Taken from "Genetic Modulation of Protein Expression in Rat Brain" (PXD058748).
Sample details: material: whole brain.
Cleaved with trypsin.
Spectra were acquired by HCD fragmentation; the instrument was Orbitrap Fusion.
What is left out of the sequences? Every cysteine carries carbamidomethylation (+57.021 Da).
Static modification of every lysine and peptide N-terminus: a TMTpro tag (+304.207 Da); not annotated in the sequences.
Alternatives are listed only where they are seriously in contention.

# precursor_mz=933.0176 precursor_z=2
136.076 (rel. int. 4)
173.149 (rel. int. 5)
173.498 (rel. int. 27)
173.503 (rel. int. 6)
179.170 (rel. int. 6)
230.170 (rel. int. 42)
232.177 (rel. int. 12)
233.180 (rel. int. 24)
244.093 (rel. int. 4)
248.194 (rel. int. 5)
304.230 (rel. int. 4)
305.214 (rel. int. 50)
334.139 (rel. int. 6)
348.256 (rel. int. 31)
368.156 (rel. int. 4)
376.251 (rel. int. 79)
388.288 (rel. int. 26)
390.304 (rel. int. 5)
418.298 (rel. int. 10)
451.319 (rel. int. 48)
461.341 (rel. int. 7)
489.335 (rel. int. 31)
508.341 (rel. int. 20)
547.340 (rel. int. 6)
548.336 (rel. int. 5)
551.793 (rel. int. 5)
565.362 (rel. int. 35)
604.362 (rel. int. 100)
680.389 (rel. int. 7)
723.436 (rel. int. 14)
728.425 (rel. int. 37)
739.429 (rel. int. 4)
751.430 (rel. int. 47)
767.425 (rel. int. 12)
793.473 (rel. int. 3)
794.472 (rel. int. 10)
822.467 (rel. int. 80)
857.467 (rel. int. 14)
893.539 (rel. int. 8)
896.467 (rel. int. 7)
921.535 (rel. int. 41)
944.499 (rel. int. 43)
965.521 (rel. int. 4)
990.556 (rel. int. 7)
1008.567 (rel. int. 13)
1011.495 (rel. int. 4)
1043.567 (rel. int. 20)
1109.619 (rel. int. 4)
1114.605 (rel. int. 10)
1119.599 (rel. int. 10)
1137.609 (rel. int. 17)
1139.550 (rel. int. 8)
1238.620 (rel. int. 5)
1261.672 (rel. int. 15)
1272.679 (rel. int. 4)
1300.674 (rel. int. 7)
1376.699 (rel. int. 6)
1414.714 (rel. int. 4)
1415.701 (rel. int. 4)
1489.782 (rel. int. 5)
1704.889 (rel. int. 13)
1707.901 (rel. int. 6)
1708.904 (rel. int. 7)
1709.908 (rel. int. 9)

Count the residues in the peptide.
It has 11 residues.

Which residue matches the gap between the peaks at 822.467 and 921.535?
The gap equals 99.068 and corresponds to valine (V), which has a residue mass of 99.068.

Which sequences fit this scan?
ALDFAVSEYNK
P(correct): 99%

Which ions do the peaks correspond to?
136.076 [Imm-Y], 305.214 [cleaved tag], 334.139 [DFA internal], 348.256 [a1], 376.251 [b1], 451.319 [y1], 461.341 [a2], 489.335 [b2], 548.336 [y2-NH3], 565.362 [y2], 604.362 [b3], 723.436 [a4], 728.425 [y3], 751.430 [b4], 794.472 [a5], 822.467 [b5], 857.467 [y4], 893.539 [a6], 921.535 [b6], 944.499 [y5], 990.556 [b7-H2O], 1008.567 [b7], 1043.567 [y6], 1109.619 [a8], 1114.605 [y7], 1119.599 [b8-H2O], 1137.609 [b8], 1261.672 [y8], 1272.679 [a9], 1300.674 [b9], 1376.699 [y9], 1414.714 [b10], 1489.782 [y10]

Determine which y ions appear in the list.
y1, y2, y3, y4, y5, y6, y7, y8, y9 and y10.

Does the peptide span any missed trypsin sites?
No missed cleavages.